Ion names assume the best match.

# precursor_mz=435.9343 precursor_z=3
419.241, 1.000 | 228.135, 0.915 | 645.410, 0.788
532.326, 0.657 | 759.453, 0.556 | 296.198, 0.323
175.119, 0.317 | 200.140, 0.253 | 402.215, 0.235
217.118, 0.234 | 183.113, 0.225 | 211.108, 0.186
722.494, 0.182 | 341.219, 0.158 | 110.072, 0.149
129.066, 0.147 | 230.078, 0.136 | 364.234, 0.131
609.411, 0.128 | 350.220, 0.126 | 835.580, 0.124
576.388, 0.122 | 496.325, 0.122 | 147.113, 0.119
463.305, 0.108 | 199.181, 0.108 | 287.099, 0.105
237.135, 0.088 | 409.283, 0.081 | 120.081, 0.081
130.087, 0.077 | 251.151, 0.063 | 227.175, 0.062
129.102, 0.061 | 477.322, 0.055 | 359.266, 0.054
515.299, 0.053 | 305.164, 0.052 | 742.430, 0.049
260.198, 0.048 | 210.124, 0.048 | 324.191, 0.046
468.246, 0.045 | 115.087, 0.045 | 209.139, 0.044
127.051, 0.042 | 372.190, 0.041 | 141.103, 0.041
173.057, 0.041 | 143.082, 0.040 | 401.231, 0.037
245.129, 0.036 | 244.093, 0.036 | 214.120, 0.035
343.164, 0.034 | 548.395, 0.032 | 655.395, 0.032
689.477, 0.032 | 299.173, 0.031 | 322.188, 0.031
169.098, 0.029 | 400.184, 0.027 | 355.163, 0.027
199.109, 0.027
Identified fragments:
mz,ion
147.113,y1 +K
260.198,y2 +L
359.266,y3 +V
496.325,y4 +H
609.411,y5 +L
722.494,y6 +L
835.580,y7 +L
129.066,b2 +AG
244.093,b3 +D
129.102,y1-H2O
130.087,y1-NH3
110.072,imm. H
Peptide: AGDNLLLLHVLK - 90%
PTMs: none
Backbone bonds with an ion: 9 of 11
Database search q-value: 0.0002
Observed mass: 1304.781 Da

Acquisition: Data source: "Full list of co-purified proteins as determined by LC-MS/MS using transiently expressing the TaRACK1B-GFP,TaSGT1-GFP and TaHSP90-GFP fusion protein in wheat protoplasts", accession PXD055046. Species: Triticum aestivum. Proteins were digested with trypsin. The experiment used HCD for fragmentation.